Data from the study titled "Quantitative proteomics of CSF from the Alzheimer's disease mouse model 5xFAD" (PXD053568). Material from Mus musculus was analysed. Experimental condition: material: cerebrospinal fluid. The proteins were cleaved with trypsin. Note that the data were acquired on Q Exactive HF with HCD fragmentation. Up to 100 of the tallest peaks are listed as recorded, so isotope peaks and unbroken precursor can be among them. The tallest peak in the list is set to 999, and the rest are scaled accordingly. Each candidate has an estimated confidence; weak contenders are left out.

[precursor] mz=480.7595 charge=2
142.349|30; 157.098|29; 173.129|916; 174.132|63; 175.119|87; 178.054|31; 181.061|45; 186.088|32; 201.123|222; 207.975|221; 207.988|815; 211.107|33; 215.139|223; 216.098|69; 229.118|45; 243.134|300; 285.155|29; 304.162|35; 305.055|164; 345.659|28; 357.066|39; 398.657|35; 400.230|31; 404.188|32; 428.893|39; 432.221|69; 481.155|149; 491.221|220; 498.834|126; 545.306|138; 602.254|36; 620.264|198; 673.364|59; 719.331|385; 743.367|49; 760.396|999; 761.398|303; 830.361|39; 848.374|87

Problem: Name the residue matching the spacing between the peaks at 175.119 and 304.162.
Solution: The observed gap, 129.043, agrees with the residue mass of glutamate (E), 129.043.

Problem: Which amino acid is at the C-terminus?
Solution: Arginine (R).

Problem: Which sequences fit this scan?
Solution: TVSQLQER
Estimated probability: 99%
Next best: none found

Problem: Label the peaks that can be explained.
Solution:
173.13 a2
174.13 a2+i
175.12 y1
201.12 b2
216.10 int. SQ
304.16 y2
432.22 y3
545.31 y4
673.36 y5
743.37 y6-NH3
760.40 y6
761.40 y6+i

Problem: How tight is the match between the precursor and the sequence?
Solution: By calculation the m/z is 480.7591, which means an error of +0.9 ppm.